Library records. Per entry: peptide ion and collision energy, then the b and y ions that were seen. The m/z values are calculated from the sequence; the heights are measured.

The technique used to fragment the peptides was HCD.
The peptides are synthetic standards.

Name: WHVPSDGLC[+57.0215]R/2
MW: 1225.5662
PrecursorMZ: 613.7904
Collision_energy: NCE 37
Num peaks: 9
175.119 311 y1
324.146 999 b2
335.150 18 y2
423.214 294 b3
505.255 402 y4
620.282 27 y5
707.314 17 y6
804.367 422 y7
903.435 88 y8

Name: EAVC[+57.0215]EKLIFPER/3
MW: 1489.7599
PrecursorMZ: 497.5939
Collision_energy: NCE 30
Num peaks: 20
175.119 173 y1
201.087 75 b2
201.111 157 y3^2+
274.645 91 y4^2+
300.155 6 b3
304.162 50 y2
401.214 999 y3
451.777 51 y7^2+
516.298 33 y8^2+
548.283 811 y4
596.313 374 y9^2+
645.847 159 y10^2+
661.367 302 y5
681.366 38 y11^2+
717.324 7 b6
774.451 165 y6
830.408 46 b7
902.546 44 y7
943.492 8 b8
1031.588 29 y8

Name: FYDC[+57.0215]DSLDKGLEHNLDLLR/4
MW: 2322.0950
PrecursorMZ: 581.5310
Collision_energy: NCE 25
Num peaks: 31
175.119 19 y1
288.203 9 y2
311.139 98 b2
372.224 4 y6^2+
401.287 20 y3
426.166 19 b3
436.586 13 y11^3+
440.754 20 y7^2+
474.928 4 y12^3+
505.275 4 y8^2+
512.623 5 y13^3+
516.314 31 y4
527.561 14 b13^3+
541.634 50 y14^3+
561.817 3 y9^2+
565.575 25 b14^3+
579.976 19 y15^3+
590.328 28 y10^2+
603.270 9 b15^3+
629.398 32 y5
633.319 103 y16^3+
654.375 23 y11^2+
671.662 999 y17^3+
701.224 7 b5
711.889 25 y12^2+
726.016 334 y18^3+
743.441 30 y6
768.431 9 y13^2+
811.947 17 y14^2+
869.460 25 y15^2+
949.475 5 y16^2+

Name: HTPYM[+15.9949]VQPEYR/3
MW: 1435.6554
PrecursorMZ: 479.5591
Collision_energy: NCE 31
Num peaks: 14
175.119 103 y1
239.114 116 b2
250.119 13 b4^2+
282.642 77 y4^2+
323.636 333 b5^2+
338.182 292 y2
373.171 13 b6^2+
467.225 56 y3
499.230 502 b4
564.278 999 y4
646.265 315 b5
692.336 124 y5
745.334 73 b6
791.405 113 y6

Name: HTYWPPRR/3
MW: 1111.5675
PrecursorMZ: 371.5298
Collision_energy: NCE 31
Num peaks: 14
175.119 999 y1
214.640 39 y3^2+
239.114 295 b2
263.166 976 y4^2+
331.220 28 y2
356.206 367 y5^2+
402.177 89 b3
428.273 297 y3
437.738 286 y6^2+
469.735 31 b7^2+
488.262 773 y7^2+
525.326 966 y4
588.257 33 b4
711.405 163 y5

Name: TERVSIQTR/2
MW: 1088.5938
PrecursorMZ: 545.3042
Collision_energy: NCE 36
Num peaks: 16
175.119 690 y1
231.098 373 b2
276.167 100 y2
352.208 53 y6^2+
387.199 351 b3
404.225 155 y3
430.259 844 y7^2+
486.267 135 b4
494.780 158 y8^2+
517.309 186 y4
573.299 246 b5
604.341 999 y5
686.383 470 b6
703.410 848 y6
814.442 375 b7
915.489 145 b8

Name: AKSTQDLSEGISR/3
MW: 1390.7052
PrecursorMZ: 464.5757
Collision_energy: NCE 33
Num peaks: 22
175.119 290 y1
188.121 14 y3^2+
200.139 134 b2
262.151 283 y2
287.171 28 b3
316.156 117 b6^2+
324.669 14 y6^2+
372.698 17 b7^2+
375.235 105 y3
388.219 22 b4
416.214 18 b8^2+
432.257 999 y4
509.246 18 b10^2+
516.278 47 b5
561.299 469 y5
596.794 11 y11^2+
631.305 539 b6
648.331 923 y6
744.389 92 b7
761.415 70 y7
876.442 36 y8
1017.485 16 b10

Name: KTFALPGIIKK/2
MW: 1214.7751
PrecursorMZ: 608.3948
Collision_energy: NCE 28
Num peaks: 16
147.113 285 y1
230.150 159 b2
275.208 163 y2
388.292 87 y3
448.255 83 b4
493.823 73 y9^2+
544.347 216 y10^2+
561.340 259 b5
655.450 999 y6
768.534 263 y7
828.498 194 b8
839.571 298 y8
941.582 416 b9
986.640 761 y9
1069.677 234 b10
1087.687 821 y10

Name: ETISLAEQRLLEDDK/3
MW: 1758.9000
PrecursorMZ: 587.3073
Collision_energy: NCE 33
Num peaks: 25
147.113 198 y1
231.098 98 b2
262.140 594 y2
344.182 4 b3
377.167 158 y3
431.214 3 b4
444.743 10 y7^2+
506.209 104 y4
508.772 139 y8^2+
573.293 169 y9^2+
608.812 726 y10^2+
619.293 52 y5
665.354 384 y11^2+
708.870 999 y12^2+
732.377 33 y6
765.412 229 y13^2+
815.936 28 y14^2+
872.436 4 b8
888.479 31 y7
1016.537 53 y8
1145.580 44 y9
1216.617 79 y10
1329.701 9 y11
1383.748 16 b12
1416.733 13 y12

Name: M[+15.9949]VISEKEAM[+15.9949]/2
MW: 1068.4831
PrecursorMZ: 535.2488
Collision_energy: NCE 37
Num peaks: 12
166.053 589 y1
237.090 240 y2
247.111 763 b2
360.195 472 b3
366.133 39 y3
447.227 26 b4
494.228 478 y4
623.271 223 y5
710.303 999 y6
823.387 687 y7
904.444 40 b8
922.455 42 y8

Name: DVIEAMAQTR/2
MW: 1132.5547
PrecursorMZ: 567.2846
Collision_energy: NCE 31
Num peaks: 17
175.119 76 y1
215.103 605 b2
276.167 65 y2
303.655 8 y5^2+
328.187 195 b3
339.174 12 y6^2+
404.225 100 y3
457.229 108 b4
460.237 62 y8^2+
475.262 322 y4
528.266 73 b5
606.303 431 y5
659.307 16 b6
677.340 919 y6
730.344 8 b7
806.383 999 y7
919.467 381 y8

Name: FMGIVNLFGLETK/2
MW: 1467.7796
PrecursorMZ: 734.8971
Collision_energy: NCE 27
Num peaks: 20
147.113 44 y1
248.160 104 y2
279.116 369 b2
336.138 576 b3
377.203 97 y3
449.222 245 b4
490.287 32 y4
510.790 37 y9^2+
547.309 258 y5
548.290 115 b5
661.363 90 y12^2+
662.333 35 b6
694.377 402 y6
775.417 63 b7
807.461 209 y7
921.504 656 y8
1020.572 999 y9
1133.656 68 y10
1190.678 860 y11
1321.718 47 y12